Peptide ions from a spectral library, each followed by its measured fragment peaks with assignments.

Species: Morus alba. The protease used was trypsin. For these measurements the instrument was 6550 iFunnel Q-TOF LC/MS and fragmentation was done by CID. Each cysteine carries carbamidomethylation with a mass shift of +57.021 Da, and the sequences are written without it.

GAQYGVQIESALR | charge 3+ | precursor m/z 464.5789
70.065 29
72.080 98 imm V
73.078 15
84.043 30 imm E-H2O
86.097 78 imm L/I
101.071 100 a2
102.055 36 imm E
120.083 18
132.097 14
136.074 18 imm Y
172.108 14
175.118 20 y1
187.147 14
220.112 13
228.131 18 int(VQ)
252.108 16
257.120 21 b3
335.686 13
338.671 13
350.217 21
359.238 16 y3
409.704 15
421.728 15
438.168 16
446.271 85 y4
447.265 20
448.211 20
449.609 13
461.228 14
470.573 13
526.123 17
559.247 13 b6-NH3
568.811 17
575.317 54 y5
597.781 16
688.398 41 y6
704.327 18 b7
760.319 14
799.430 25 y7-NH3
821.457 14
Chance of being right: 99%

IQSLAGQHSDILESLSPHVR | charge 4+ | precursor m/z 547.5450
72.079 4 imm V
86.096 100 imm L/I
87.096 6
102.054 10 imm E
110.068 4
131.116 13
173.128 9
186.085 3 int(GQ)
199.071 4
201.120 4
217.097 4
225.123 11 b2-NH3
242.150 25 b2
254.649 11 y4^2+
298.166 5 y5^2+
353.179 4
390.162 5
508.299 15 y4
509.292 4
513.300 4 b5
516.258 5
517.218 3
538.539 5
543.296 11 precursor-NH3^4+
561.803 6
577.034 4
582.634 8 y16^3+
595.326 8 y5
609.822 4
620.334 4 y17^3+
643.656 4
649.349 21 y18^3+
657.301 5
686.359 12
692.034 9 y19^3+
708.407 4 y6
745.404 4 y13^2+
873.933 5
924.480 4 y8
1020.464 4 b10-NH3
Chance of being right: 99%

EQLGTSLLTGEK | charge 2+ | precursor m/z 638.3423
86.095 22 imm L/I
127.045 18
129.099 23
131.079 41
147.110 14 y1
215.137 62 int(LT)
224.133 29
240.097 92 b2-H2O
243.129 17
258.108 100 b2
258.139 20
295.168 16
299.173 16 int(QLG)
353.179 65 b3-H2O
411.208 28
488.206 19
506.846 28
509.788 24 y10^2+
511.248 29 b5-H2O
514.248 16
530.365 17
547.304 42 y5
563.065 27
564.251 23
565.310 17 y11-NH3^2+
611.324 14
620.334 55
629.351 22
629.839 29 precursor-NH3^2+
630.331 23
660.395 26 y6
665.880 19
675.379 28
702.423 15
748.419 19
831.368 17
848.474 30 y8
905.335 22
905.493 88 y9
1018.574 89 y10
Chance of being right: 99%